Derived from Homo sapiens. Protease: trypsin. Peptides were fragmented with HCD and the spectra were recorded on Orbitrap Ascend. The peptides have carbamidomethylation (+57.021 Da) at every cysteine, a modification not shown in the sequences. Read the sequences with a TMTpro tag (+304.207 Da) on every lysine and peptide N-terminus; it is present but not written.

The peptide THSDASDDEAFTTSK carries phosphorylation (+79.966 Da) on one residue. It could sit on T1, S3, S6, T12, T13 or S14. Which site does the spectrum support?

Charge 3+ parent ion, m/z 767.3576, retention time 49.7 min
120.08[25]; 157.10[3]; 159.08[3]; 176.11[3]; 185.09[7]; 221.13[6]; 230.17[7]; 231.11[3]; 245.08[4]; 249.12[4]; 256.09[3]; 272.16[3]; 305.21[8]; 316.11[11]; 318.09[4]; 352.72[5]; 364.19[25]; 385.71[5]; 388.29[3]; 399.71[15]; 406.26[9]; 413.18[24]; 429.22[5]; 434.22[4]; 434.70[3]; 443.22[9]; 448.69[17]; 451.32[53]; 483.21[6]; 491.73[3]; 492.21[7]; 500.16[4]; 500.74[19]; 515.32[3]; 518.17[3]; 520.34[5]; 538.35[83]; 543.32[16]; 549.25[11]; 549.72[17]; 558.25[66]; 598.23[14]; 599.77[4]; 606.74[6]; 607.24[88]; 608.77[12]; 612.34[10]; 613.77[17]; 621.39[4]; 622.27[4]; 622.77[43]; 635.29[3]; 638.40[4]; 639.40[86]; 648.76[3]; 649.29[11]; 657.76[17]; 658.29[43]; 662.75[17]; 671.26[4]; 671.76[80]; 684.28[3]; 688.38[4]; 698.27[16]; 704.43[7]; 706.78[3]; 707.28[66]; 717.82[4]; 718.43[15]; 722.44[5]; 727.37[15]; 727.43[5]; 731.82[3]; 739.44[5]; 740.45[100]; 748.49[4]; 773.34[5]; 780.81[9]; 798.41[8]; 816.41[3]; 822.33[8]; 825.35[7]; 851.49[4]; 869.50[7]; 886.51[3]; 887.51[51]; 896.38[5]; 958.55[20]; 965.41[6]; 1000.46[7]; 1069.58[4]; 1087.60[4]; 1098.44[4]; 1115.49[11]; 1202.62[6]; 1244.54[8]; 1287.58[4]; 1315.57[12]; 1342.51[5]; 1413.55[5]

b2++ at 272.16, b1 at 406.26 and b2 at 543.32: consistent with S3, not with T1. For b4++ at 413.18, b5++ at 448.69 and b4 at 825.35, S3 gives a match and placement on S6 gives none. S3 fits b8++ at 607.24, b9++ at 671.76 and y4 at 740.45; the alternative, T12, fails to. S3 is the modified position, so the peptide reads THS[Phospho]DASDDEAFTTSK.

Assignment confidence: high
Fragment matches: [(120.08, "imm F"), (159.08, "internal-AS"), (221.13, "internal-FT-CO"), (231.11, "internal-FT-H2O"), (245.08, "internal-DE"), (249.12, "internal-FT"), (272.16, "b2++"), (305.21, "intact tag"), (316.11, "internal-DEA"), (318.09, "internal-SDD"), (364.19, "b4-H3PO4++"), (399.71, "b5-H3PO4++"), (406.26, "b1"), (413.18, "b4++"), (443.22, "b6-H3PO4++"), (448.69, "b5++"), (451.32, "y1"), (483.21, "b6-H2O++"), (492.21, "b6++"), (500.74, "b7-H3PO4++"), (515.32, "a2"), (520.34, "y2-H2O"), (538.35, "y2"), (543.32, "b2"), (549.72, "b7++"), (558.25, "b8-H3PO4++"), (598.23, "b8-H2O++"), (607.24, "b8++"), (612.34, "b3-H3PO4"), (621.39, "y3-H2O"), (622.77, "b9-H3PO4++"), (639.40, "y3"), (658.29, "b10-H3PO4++"), (662.75, "b9-H2O++"), (671.76, "b9++"), (698.27, "b10-H2O++"), (707.28, "b10++"), (722.44, "y4-H2O"), (727.37, "b4-H3PO4"), (731.82, "b11-H3PO4++"), (740.45, "y4"), (780.81, "b11++"), (798.41, "b5-H3PO4"), (822.33, "b12-H2O++"), (825.35, "b4"), (869.50, "y5-H2O"), (887.51, "y5"), (896.38, "b5"), (958.55, "y6"), (965.41, "b6-H2O"), (1000.46, "b7-H3PO4"), (1069.58, "y7-H2O"), (1087.60, "y7"), (1098.44, "b7"), (1115.49, "b8-H3PO4"), (1202.62, "y8"), (1244.54, "b9-H3PO4"), (1315.57, "b10-H3PO4"), (1342.51, "b9"), (1413.55, "b10")]